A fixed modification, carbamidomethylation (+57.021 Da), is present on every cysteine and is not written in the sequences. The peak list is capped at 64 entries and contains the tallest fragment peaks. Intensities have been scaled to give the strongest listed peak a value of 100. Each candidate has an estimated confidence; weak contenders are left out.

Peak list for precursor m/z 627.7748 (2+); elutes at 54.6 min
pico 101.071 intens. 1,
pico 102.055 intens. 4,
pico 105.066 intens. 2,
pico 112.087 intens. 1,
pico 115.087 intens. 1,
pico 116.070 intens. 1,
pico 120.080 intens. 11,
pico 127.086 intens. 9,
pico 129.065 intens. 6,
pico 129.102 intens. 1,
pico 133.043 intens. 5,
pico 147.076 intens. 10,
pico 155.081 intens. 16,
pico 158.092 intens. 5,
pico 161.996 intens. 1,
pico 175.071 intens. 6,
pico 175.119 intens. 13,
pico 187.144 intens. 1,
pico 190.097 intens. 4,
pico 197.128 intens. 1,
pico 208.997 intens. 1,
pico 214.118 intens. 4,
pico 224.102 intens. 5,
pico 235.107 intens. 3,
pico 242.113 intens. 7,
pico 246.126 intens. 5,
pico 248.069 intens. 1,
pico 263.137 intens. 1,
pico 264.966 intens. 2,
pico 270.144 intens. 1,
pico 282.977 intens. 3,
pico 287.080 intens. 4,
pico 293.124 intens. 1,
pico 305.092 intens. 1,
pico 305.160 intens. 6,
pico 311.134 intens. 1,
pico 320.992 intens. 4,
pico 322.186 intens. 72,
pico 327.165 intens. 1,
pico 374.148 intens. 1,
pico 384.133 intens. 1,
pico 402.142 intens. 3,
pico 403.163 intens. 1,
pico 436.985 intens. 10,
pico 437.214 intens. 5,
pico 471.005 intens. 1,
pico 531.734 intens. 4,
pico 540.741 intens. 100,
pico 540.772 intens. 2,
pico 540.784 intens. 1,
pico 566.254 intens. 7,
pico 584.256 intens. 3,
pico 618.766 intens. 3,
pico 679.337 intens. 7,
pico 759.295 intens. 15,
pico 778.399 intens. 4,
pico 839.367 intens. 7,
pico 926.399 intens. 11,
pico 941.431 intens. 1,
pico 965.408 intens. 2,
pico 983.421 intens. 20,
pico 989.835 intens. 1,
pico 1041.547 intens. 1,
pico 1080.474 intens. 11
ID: SSPGSCLEDFR (confident)
Modifications: only the fixed ones; Molecular formula: C51H79N15O20S; Theoretical neutral mass: 1253.5347 Da; Explained intensity: 81%; Cleavages seen: 10 of 10; Specificity: one end was not made by the enzyme; Order not fixed by the main ion series: none
Assignments: immonium E (102.055) | immonium R-NH3 (112.087) | immonium F (120.080) | internal PG-CO (127.086) | immonium C(cam) (133.043) | a2 (147.076) | internal PG (155.081) | y1-NH3 (158.092) | b2 (175.071) | y1 (175.119) | internal SPG-H2O (224.102) | internal SPG (242.113) | internal SC (248.069) | internal GSC-H2O (287.080) | internal GSC (305.092) | y2-NH3 (305.160) | b4-H2O (311.134) | y2 (322.186) | internal PGSC (402.142) | internal CLE (403.163) | y3 (437.214) | y9-H2O^2+ (531.734) | y9^2+ (540.741) | y4 (566.254) | y10^2+ (584.256) | p-H2O^2+ (618.766) | y5 (679.337) | y6 (839.367) | y7 (926.399) | y8-H2O (965.408) | y8 (983.421) | y9 (1080.474)

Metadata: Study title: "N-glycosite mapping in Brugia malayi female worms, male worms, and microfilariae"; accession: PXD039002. The analysed material came from Brugia malayi. Sample conditions: material: whole worms; time: adult female; treatment: PNGase F deglycosylation in 18O water; extract: total tryptic peptides (no enrichment). Proteins were subjected to digestion with trypsin. Acquisition: HCD on Q Exactive.